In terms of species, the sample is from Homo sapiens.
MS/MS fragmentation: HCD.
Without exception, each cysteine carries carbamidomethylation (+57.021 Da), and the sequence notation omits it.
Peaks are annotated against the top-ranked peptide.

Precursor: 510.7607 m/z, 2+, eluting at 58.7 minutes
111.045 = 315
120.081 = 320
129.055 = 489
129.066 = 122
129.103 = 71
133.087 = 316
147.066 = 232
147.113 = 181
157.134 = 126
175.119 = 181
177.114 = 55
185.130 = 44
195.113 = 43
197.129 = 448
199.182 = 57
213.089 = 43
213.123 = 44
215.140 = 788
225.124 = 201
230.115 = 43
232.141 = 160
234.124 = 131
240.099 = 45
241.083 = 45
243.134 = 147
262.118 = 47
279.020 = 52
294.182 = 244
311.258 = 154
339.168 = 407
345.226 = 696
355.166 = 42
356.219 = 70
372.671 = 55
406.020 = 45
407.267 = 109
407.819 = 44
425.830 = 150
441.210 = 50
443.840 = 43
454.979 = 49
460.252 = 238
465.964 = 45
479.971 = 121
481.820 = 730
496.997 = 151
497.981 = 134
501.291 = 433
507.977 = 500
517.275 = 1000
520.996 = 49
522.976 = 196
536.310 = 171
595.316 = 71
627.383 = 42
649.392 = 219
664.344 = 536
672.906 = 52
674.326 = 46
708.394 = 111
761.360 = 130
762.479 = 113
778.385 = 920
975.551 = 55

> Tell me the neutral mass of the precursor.
A neutral mass of 1019.507 Da follows from (m/z − 1.00728) × 2.

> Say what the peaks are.
* 175.119 = y(1) +R
* 232.141 = y(2) +G
* 345.226 = y(3) +L
* 460.252 = y(4) +D
* 517.275 = y(5) +G
* 664.344 = y(6) +F
* 778.385 = y(7) +N
* 243.134 = b(2) +EI
* 761.360 = y(7)-NH3
* 225.124 = b(2)-H2O
* 339.168 = b(3)-H2O
* 215.140 = a(2)
* 234.124 = internal NF-CO
* 262.118 = internal NF
* 120.081 = imm. F

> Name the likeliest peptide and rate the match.
EINFGDLGR (near certain)

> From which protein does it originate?
SERPINE1 mRNA-binding protein 1 (SERBP1, Q8NC51), residues 356 to 364.

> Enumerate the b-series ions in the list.
b2.

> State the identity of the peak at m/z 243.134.
The peak at m/z 243.134 comes from b(2), that is, the first 2 residues (EI), charge 1+.